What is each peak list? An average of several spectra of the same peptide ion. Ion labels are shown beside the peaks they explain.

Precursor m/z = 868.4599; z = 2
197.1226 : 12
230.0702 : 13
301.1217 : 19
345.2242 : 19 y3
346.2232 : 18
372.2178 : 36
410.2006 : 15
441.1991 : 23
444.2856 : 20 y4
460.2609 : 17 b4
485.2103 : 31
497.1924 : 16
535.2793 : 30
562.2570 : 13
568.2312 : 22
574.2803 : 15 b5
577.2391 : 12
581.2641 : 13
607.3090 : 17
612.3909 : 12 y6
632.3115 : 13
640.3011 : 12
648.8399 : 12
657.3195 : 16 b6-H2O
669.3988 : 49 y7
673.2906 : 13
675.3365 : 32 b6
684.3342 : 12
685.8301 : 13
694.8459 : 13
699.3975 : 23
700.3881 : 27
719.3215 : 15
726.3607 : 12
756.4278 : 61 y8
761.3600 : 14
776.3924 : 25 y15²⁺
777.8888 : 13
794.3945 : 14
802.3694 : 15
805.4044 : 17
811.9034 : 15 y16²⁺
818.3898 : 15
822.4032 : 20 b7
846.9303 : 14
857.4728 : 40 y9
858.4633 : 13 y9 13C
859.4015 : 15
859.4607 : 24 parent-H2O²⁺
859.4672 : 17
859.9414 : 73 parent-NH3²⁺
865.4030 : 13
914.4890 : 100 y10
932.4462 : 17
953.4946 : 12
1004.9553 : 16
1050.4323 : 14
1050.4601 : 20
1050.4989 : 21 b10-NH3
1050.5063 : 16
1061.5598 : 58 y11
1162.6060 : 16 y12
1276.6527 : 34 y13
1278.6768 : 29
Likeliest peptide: IAFQNTFGTSGPAVAVR (0.99)
Modified residues: none; Formula: C78H122N22O23; Calculated monoisotopic mass: 1734.9053 Da; Explained intensity: 48%; Backbone bonds with an ion: 12 of 16

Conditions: Sampled organism(s): Zea mays. Method used for fragmentation: CID.